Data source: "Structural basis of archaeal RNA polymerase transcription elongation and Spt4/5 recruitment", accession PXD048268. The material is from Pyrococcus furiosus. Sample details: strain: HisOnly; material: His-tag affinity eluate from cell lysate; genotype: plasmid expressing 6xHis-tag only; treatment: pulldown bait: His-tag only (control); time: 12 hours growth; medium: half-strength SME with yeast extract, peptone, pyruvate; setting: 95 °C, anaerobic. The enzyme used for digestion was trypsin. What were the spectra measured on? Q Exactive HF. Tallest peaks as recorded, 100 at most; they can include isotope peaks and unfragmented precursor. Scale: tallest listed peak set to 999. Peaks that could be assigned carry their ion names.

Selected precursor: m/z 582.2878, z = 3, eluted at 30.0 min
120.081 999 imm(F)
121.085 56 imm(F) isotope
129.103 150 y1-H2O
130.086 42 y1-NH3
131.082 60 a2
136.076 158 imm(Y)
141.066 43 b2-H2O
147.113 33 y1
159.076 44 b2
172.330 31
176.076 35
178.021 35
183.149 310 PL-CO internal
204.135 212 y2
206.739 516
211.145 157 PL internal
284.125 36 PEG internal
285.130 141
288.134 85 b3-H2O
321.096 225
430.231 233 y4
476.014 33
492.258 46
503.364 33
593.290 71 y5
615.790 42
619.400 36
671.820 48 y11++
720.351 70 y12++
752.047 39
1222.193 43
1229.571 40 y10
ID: GTFPLYDKTEYPEGK (confidence 99%)
PTMs: none
Molecular formula: C81H117N17O26
Mass error: +3.4 ppm
Neutral mass: 1743.842 Da
Stretches of unproven order: G1-T2, Y6-E10, P12-E13